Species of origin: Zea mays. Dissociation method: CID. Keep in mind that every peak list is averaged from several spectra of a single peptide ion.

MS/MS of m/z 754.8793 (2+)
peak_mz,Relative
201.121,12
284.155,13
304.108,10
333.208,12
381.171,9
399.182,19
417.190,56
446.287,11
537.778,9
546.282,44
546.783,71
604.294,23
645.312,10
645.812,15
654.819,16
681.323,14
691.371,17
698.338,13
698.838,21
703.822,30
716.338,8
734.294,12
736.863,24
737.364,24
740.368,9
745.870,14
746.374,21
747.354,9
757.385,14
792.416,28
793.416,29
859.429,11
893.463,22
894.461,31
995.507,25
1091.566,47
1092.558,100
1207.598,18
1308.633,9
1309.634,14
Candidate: LSTDPTTTN(+0.98)MLVSK
Certainty: almost certain, 99%
Not ruled out: n/a
Formula: C63H109N15O25S
Assigned peaks: 201.121 -> b(2), 284.155 -> b(3)-18, 304.108 -> internal STD, 333.208 -> y(3), 399.182 -> b(4)-18, 417.190 -> b(4), 446.287 -> y(4), 537.778 -> y(10)-18^2+, 546.783 -> y(10)^2+, 604.294 -> y(11)^2+, 645.812 -> y(12)-18^2+, 654.819 -> y(12)^2+, 698.338 -> y(13)^2+, 698.838 -> y(13)^2+ isotope, 716.338 -> b(7), 745.870 -> prec-18^2+, 746.374 -> prec-17^2+, 793.416 -> y(7), 894.461 -> y(8), 995.507 -> y(9), 1092.558 -> y(10), 1207.598 -> y(11), 1308.633 -> y(12), 1309.634 -> y(12) isotope